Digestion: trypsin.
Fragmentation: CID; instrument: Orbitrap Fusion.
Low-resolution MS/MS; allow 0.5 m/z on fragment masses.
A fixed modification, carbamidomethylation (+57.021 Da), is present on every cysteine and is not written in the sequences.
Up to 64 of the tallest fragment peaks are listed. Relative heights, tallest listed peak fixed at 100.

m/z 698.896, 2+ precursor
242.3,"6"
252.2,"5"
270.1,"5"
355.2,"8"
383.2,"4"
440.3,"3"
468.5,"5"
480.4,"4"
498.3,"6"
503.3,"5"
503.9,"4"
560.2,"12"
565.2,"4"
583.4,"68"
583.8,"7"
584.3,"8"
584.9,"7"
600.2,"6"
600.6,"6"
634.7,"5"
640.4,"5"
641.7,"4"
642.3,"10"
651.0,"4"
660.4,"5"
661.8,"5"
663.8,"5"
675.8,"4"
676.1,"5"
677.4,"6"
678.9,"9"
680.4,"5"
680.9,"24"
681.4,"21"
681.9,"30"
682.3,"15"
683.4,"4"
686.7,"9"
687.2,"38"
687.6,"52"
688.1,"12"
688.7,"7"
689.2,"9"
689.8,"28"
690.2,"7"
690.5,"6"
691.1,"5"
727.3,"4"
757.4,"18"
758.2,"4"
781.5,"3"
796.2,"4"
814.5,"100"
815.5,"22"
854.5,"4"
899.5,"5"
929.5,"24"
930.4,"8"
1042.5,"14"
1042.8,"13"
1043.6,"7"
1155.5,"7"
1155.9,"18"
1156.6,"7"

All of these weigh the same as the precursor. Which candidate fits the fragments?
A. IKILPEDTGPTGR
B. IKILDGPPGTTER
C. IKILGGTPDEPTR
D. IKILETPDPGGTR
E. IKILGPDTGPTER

Answer: B (IKILDGPPGTTER).

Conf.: 0.99
Annotation:
660.4	y6
757.4	y7
814.5	y8
929.5	y9
1042.5	y10
1155.9	y11
242.3	b2
355.2	b3
468.5	b4
583.4	b5
640.4	b6
440.3	a4
642.3	y6-H2O or y12^2+
689.8	p-H2O^2+
815.5	y8 isotope
930.4	y9 isotope